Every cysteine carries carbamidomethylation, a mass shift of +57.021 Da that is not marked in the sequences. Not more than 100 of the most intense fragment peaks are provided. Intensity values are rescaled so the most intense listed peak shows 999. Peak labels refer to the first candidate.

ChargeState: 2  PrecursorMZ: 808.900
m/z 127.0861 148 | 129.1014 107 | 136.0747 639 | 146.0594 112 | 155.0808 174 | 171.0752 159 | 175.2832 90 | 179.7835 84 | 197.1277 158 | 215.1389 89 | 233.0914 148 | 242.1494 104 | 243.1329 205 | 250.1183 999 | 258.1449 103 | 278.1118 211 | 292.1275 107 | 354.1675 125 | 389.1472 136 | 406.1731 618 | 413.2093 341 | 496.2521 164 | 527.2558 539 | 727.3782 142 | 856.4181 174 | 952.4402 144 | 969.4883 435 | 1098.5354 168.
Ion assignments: y3 +HEK 413.2093; y4 +N 527.2558; y6 +SL 727.3782; y7 +E 856.4181; y8 +L 969.4883; y9 +E 1098.5354; b2 +NY 278.1118; b3 +Q 406.1731; y1-H2O 129.1014; y2-H2O 258.1449; b3-NH3 389.1472; a2 250.1183; int(LE-CO) 215.1389; int(QL) 242.1494; int(LE) 243.1329; int(YQ) 292.1275; immonium Y 136.0747
Peptide candidates:
  NYQLELESLNHEK [very strong, 99%]
Calculated monoisotopic mass: 1615.7842 Da
Matched intensity: 77%
Bond coverage: 8 of 12
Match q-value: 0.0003
Protein's organism: Homo sapiens
Stretches of unproven order: N1-Y2, S8-L9, H11-K13

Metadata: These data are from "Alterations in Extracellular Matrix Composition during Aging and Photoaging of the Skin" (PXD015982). This one is from Homo sapiens. Experimental condition: material: skin, hip. The proteins were cleaved with trypsin. The experiment used LTQ Orbitrap Velos as its mass spectrometer.